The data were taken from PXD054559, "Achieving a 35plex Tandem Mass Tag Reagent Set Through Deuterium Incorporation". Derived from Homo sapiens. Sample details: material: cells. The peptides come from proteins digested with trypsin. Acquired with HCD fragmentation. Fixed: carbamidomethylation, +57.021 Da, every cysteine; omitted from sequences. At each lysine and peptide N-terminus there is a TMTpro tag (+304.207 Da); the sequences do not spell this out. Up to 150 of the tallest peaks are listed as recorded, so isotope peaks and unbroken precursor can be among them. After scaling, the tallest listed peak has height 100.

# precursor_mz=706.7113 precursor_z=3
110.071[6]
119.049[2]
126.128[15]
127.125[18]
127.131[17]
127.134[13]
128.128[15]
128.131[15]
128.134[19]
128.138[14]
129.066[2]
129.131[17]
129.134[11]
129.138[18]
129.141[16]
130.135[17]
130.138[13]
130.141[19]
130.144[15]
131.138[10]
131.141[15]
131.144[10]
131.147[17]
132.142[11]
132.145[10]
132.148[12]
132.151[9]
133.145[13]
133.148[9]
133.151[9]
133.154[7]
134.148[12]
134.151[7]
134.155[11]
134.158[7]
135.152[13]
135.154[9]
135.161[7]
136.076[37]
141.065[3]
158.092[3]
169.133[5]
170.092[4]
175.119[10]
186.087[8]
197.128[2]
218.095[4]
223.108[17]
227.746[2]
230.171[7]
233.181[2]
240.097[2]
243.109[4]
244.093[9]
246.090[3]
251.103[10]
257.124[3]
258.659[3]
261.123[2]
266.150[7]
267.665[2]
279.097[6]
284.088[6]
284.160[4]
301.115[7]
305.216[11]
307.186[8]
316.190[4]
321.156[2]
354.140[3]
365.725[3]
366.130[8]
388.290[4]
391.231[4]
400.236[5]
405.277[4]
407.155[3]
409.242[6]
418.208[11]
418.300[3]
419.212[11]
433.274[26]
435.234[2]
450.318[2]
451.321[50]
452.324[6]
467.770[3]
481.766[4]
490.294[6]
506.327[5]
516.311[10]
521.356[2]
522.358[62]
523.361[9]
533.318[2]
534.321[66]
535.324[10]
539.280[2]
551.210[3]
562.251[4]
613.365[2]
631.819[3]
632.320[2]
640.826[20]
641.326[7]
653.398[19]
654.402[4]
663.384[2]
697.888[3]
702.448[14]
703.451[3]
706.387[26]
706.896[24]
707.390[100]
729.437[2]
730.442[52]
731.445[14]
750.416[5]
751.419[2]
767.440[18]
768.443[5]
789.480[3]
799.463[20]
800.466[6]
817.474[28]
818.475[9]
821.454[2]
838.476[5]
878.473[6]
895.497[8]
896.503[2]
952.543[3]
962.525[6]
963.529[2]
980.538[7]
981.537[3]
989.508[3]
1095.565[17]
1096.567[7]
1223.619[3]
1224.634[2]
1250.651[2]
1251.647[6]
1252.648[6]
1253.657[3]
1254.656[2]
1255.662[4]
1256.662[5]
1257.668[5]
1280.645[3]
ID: QTPVSYDQGANMAK
Probability: 99%
Molecular formula: C79[13C]14H150N20[15N]4O29S
Calculated mass: 2117.1072 Da
Bonds covered: 12 of 13
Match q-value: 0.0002
Source protein: Rho-related GTP-binding protein RhoE (RND3, P61587)
Location: 154-167
Precursor neutral mass: 2117.112 Da
Order not fixed by the main ion series: P3-V4
Fragment matches:
m/z 126.128: reporter
m/z 127.125: reporter
m/z 127.131: reporter
m/z 127.134: reporter
m/z 128.128: reporter
m/z 128.131: reporter
m/z 128.134: reporter
m/z 128.138: reporter
m/z 129.066: int(GA)
m/z 129.131: reporter
m/z 129.134: reporter
m/z 129.138: reporter
m/z 129.141: reporter
m/z 130.135: reporter
m/z 130.138: reporter
m/z 130.141: reporter
m/z 130.144: reporter
m/z 131.138: reporter
m/z 131.141: reporter
m/z 131.144: reporter
m/z 131.147: reporter
m/z 132.142: reporter
m/z 132.145: reporter
m/z 132.148: reporter
m/z 132.151: reporter
m/z 133.145: reporter
m/z 133.148: reporter
m/z 133.151: reporter
m/z 133.154: reporter
m/z 134.148: reporter
m/z 134.151: reporter
m/z 134.155: reporter
m/z 134.158: reporter
m/z 135.152: reporter
m/z 135.154: reporter
m/z 135.161: reporter
m/z 136.076: imm. Y
m/z 158.092: int(QG-CO)
m/z 169.133: int(PV-CO)
m/z 186.087: int(QG)
m/z 197.128: int(PV)
m/z 218.095: int(NM-CO)
m/z 223.108: int(SY-CO)
m/z 243.109: int(GAN)
m/z 244.093: int(DQ)
m/z 246.090: int(NM)
m/z 251.103: int(SY)
m/z 257.124: int(QGA)
m/z 266.150: int(PVS-H2O)
m/z 279.097: int(YD)
m/z 284.160: int(PVS)
m/z 301.115: int(DQG)
m/z 305.216: cleaved tag
m/z 366.130: int(SYD)
m/z 405.277: a1
m/z 407.155: int(YDQ)
m/z 433.274: b1
m/z 451.321: y1
m/z 452.324: y1 isotope
m/z 506.327: a2
m/z 516.311: b2-H2O
m/z 522.358: y2
m/z 523.361: y2 isotope
m/z 534.321: b2
m/z 535.324: b2 isotope
m/z 562.251: int(PVSYD)
m/z 613.365: b3-H2O
m/z 653.398: y3
m/z 654.402: y3 isotope
m/z 702.448: a4
m/z 703.451: a4 isotope
m/z 730.442: b4
m/z 731.445: b4 isotope
m/z 750.416: y4-NH3
m/z 751.419: y4-NH3 isotope
m/z 767.440: y4
m/z 768.443: y4 isotope
m/z 789.480: a5
m/z 799.463: b5-H2O
m/z 800.466: b5-H2O isotope
m/z 817.474: b5
m/z 818.475: b5 isotope
m/z 821.454: y5-NH3
m/z 838.476: y5
m/z 878.473: y6-NH3
m/z 895.497: y6
m/z 896.503: y6 isotope
m/z 952.543: a6
m/z 962.525: b6-H2O
m/z 963.529: b6-H2O isotope
m/z 980.538: b6
m/z 981.537: b6 isotope
m/z 1095.565: b7
m/z 1096.567: b7 isotope
m/z 1223.619: b8
m/z 1252.648: a9
m/z 1253.657: a9 isotope
m/z 1254.656: a9 2nd isotope
m/z 1280.645: b9